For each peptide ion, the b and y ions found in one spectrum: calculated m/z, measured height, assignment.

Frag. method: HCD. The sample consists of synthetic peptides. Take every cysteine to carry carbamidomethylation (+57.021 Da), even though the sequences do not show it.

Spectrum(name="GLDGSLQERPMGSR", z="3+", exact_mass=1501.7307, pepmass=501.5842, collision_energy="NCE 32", peak_list={666.820: (100, "y12++"), 416.708: (11, "y7++"), 171.113: (7, "b2"), 547.266: (6, "y5"), 352.187: (5, "y6++"), 175.119: (2, "y1"), 319.172: (1, "y3"), 274.136: (1, "y5++"), 703.367: (1, "y6"), 609.306: (1, "y11++"), 450.213: (1, "y4"), 832.409: (1, "y7"), 480.738: (1, "y8++"), 262.151: (1, "y2"), 537.280: (1, "y9++")})

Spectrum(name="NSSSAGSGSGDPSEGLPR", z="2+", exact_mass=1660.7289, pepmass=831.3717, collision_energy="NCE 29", peak_list={755.405: (100, "y7"), 1215.560: (55, "y13"), 1071.506: (37, "y11"), 272.172: (28, "y2"), 202.082: (24, "b2"), 927.453: (22, "y9"), 1286.597: (21, "y14"), 1158.539: (20, "y12"), 442.277: (15, "y4"), 1014.485: (15, "y10"), 1373.629: (14, "y15"), 870.432: (8, "y8"), 907.339: (5, "b11"), 1460.661: (4, "y16"), 289.114: (4, "b3"), 447.183: (3, "b5"), 376.146: (3, "b4"), 175.119: (3, "y1"), 571.320: (3, "y5"), 687.318: (3, "y15++"), 658.352: (3, "y6"), 591.237: (3, "b7"), 730.834: (3, "y16++"), 643.802: (2, "y14++"), 385.256: (2, "y3"), 608.284: (2, "y13++"), 504.205: (2, "b6"), 1390.572: (2, "b16"), 579.773: (1, "y12++"), 536.257: (1, "y11++")})

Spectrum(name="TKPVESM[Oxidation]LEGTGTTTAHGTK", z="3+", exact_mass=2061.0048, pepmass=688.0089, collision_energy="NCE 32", peak_list={1031.508: (100, "b9"), 1031.512: (100, "y11"), 230.150: (90, "b2"), 916.938: (83, "y18++"), 873.442: (72, "y9"), 907.933: (42, "b18++"), 442.241: (38, "y4"), 715.373: (37, "y7"), 1160.554: (35, "y12"), 305.182: (31, "y3"), 614.326: (29, "y6"), 816.421: (27, "y8"), 513.278: (23, "y5"), 974.490: (23, "y10"), 789.381: (22, "b7"), 1273.638: (16, "y13"), 818.878: (16, "y16++"), 516.258: (13, "b9++"), 516.259: (13, "y11++"), 437.225: (13, "y9++"), 902.465: (11, "b8"), 408.714: (9, "y8++"), 868.412: (7, "y17++"), 487.749: (7, "y10++"), 754.357: (6, "y15++"), 674.327: (6, "b13++"), 395.194: (6, "b7++"), 147.113: (6, "y1"), 544.768: (5, "b10++"), 358.190: (5, "y7++")})

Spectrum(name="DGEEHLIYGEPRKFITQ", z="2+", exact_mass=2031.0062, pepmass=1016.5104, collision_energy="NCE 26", peak_list={958.997: (100, "y16++"), 681.284: (75, "b6"), 943.476: (52, "b16++"), 1238.653: (52, "y10"), 889.525: (48, "y7"), 892.952: (47, "b15++"), 794.368: (45, "b7"), 1075.589: (43, "y9"), 568.200: (42, "b5"), 1351.737: (27, "y11"), 147.076: (27, "y1"), 957.431: (22, "b8"), 801.444: (22, "y13++"), 1143.495: (19, "b10"), 865.965: (14, "y14++"), 1464.821: (13, "y12"), 836.410: (11, "b14++")})

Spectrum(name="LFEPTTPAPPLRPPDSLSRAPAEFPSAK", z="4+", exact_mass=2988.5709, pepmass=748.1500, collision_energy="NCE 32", peak_list={767.750: (100, "y22+++"), 711.720: (55, "y20+++"), 261.160: (55, "b2"), 867.466: (53, "y25+++"), 1151.121: (32, "y22++"), 801.432: (27, "y23+++"), 680.865: (21, "y13++"), 1067.076: (19, "y20++"), 402.235: (15, "y4"), 147.113: (10, "y1"), 549.303: (10, "y5"), 390.202: (10, "b3"), 835.115: (10, "y24+++"), 735.399: (8, "y21+++"), 218.150: (6, "y2"), 679.369: (6, "y19+++"), 1102.595: (5, "y21++"), 910.480: (4, "y26+++"), 1018.550: (4, "y19++"), 1201.645: (4, "y23++"), 1252.169: (3, "y24++"), 689.350: (3, "b6"), 749.383: (3, "y7"), 959.503: (2, "y27+++"), 846.436: (2, "y8"), 917.473: (2, "y9"), 305.182: (2, "y3"), 609.323: (1, "y17+++"), 557.290: (1, "y16+++")})

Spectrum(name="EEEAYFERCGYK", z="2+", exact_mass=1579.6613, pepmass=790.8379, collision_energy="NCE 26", peak_list={661.795: (100, "y10++"), 959.440: (98, "y7"), 1122.504: (77, "y8"), 597.274: (55, "y9++"), 726.317: (51, "y11++"), 812.372: (42, "y6"), 683.329: (41, "y5"), 1193.541: (37, "y9"), 388.135: (35, "b3"), 1434.563: (33, "b11"), 147.113: (32, "y1"), 259.092: (31, "b2"), 1322.583: (25, "y10"), 1271.500: (23, "b10"), 459.172: (23, "b4"), 622.235: (17, "b5"), 561.755: (16, "y8++"), 527.228: (15, "y4"), 310.176: (15, "y2"), 367.198: (13, "y3"), 1054.448: (12, "b8"), 1214.478: (10, "b9"), 717.785: (8, "b11++"), 480.224: (8, "y7++"), 898.346: (7, "b7"), 769.304: (4, "b6"), 636.253: (3, "b10++")})